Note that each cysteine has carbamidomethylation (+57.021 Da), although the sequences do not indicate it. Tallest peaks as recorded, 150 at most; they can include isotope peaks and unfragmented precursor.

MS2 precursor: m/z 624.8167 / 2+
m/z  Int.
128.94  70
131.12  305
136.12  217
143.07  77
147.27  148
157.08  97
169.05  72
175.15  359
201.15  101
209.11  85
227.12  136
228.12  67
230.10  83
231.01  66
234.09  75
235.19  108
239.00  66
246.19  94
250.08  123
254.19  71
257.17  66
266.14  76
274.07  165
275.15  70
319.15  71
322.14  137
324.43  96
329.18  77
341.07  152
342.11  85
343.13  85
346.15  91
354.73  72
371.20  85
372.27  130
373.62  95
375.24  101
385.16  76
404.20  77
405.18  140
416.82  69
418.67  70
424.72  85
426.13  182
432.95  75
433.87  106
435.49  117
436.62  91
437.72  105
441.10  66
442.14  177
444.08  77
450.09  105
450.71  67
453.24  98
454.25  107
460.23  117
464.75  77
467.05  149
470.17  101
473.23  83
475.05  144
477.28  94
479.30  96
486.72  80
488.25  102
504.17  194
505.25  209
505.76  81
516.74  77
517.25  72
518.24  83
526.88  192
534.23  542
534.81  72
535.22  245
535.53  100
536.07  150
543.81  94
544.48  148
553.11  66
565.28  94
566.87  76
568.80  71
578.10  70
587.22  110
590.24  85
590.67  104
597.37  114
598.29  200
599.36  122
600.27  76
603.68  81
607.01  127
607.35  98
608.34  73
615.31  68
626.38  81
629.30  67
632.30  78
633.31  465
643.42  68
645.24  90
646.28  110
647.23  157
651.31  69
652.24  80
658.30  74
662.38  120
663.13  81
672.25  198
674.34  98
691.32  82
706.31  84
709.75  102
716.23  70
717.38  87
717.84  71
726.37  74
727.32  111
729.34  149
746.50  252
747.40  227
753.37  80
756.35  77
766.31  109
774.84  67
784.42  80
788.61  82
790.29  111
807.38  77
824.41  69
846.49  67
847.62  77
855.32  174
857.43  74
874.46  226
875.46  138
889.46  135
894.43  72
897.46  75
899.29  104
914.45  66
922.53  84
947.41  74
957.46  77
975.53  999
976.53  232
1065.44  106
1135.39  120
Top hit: LCTQIVETER
Confidence: secure
Alternative assignments: nothing close
Modifications: only the fixed ones
Elemental formula: C51H89N15O19S
Theoretical neutral mass: 1247.6180 Da
Intensity explained: 25%
Organism: Trichodesmium erythraeum
Stretches of unproven order: L1-C2, T8-E9
Assignments:
975.53  y8
534.23  y4
633.31  y5
175.15  y1
746.50  y6
976.53  y8 M+1
874.46  y7
598.29  b5-H2O
274.07  b2
729.34  y6-NH3
405.18  y3
875.46  y7 M+1
375.24  b3
157.08  y1-H2O
246.19  a2
957.46  y8-H2O
857.43  y7-NH3
517.25  y4-NH3
615.31  y5-H2O

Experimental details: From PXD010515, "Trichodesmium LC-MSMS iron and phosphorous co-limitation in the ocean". This one is from Trichodesmium erythraeum IMS101. Sample details: strain: IMS101. The protease used was trypsin. Instrument | Orbitrap Fusion. The fragment scans are low resolution (about ±0.5 m/z).